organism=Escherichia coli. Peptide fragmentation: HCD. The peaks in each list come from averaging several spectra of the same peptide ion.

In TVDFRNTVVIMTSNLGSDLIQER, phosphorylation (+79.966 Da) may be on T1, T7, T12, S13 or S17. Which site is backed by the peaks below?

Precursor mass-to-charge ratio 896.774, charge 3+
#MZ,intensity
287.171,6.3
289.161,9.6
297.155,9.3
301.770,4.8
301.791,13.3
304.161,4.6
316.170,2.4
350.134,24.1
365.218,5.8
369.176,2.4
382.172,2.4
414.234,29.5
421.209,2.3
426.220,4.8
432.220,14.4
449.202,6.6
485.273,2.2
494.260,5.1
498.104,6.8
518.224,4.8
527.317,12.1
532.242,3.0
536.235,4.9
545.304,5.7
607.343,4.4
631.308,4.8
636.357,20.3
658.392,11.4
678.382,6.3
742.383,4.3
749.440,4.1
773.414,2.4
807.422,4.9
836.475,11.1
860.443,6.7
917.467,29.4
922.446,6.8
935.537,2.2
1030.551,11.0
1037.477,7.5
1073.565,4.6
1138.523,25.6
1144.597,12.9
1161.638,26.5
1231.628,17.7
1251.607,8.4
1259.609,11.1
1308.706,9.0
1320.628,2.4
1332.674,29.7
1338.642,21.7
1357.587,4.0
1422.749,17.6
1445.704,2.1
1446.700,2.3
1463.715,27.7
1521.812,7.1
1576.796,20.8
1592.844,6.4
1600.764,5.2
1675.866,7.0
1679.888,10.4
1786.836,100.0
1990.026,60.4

The modification is assigned to T1: T(ph)VDFRNTVVIMTSNLGSDLIQER. T1 accounts for y19(2+) at 1073.565 and y18 at 1990.026, which T7 cannot do. Compatible with y12 at 1332.674, y13 at 1463.715 and y18 at 1990.026: T1. Not compatible: T12. The observation of y12 at 1332.674, y13 at 1463.715 and y18 at 1990.026 is consistent with T1 and inconsistent with S13.

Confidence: 0.95
Also possible: TVDFRNT(ph)VVIMTSNLGSDLIQER (confidence 0.05)
Labelled peaks under the best match:
m/z 304.161: y2
m/z 414.234: int NTVV
m/z 432.220: y3
m/z 545.304: y4
m/z 658.392: y5
m/z 773.414: y6
m/z 860.443: y7
m/z 917.467: y8
m/z 1030.551: y9
m/z 1073.565: y19(2+)
m/z 1144.597: y10
m/z 1231.628: y11
m/z 1332.674: y12
m/z 1445.704: y13-H2O
m/z 1446.700: y13-H2O+i
m/z 1463.715: y13
m/z 1576.796: y14
m/z 1675.866: y15
m/z 1990.026: y18